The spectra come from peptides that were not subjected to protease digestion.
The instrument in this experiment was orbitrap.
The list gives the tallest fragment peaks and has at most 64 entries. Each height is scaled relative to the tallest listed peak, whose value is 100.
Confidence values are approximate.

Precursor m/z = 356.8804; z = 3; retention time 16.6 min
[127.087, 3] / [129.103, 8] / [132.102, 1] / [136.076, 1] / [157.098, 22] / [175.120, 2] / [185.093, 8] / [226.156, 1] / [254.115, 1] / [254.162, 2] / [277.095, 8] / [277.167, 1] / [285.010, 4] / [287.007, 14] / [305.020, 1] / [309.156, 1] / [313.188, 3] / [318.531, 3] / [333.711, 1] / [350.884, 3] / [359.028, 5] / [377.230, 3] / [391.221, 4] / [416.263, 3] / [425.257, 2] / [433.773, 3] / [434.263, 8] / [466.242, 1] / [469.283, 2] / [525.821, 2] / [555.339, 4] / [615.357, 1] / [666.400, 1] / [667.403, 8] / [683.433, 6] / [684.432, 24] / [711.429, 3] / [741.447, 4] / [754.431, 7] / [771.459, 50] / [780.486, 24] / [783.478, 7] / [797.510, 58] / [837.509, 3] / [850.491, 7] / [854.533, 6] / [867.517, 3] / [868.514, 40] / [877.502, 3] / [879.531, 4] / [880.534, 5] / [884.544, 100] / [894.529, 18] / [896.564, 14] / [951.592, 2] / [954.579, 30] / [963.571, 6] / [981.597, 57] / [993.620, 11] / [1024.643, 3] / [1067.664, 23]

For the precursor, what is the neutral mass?
By the relation M = (m/z − 1.00728) × 3, M is 1067.619 Da.

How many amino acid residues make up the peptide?
A total of 9 residues.

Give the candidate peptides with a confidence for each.
SPSPKRQRL
Assignment confidence: confident, 99%

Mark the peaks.
y1 +L = 132.102, y3 +QR = 416.263, y6 +PKR = 797.510, y7 +S = 884.544, y8 +P = 981.597, b2 +SP = 185.093, b7++ = 391.221, y4-NH3 = 555.339, y5-NH3 = 683.433, y6-NH3 = 780.486, y7-NH3 = 867.517, y7-H2O++ = 433.773, y7-NH3++ = 434.263, b3-H2O = 254.115, a2 = 157.098, int. PK = 226.156, int. SPK = 313.188

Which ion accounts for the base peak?
m/z 884.544 corresponds to y7, i.e. the last 7 residues (SPKRQRL), charge 1+.

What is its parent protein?
E3 ubiquitin-protein ligase RNF38 (RNF38, Q9H0F5), residues 58 to 66.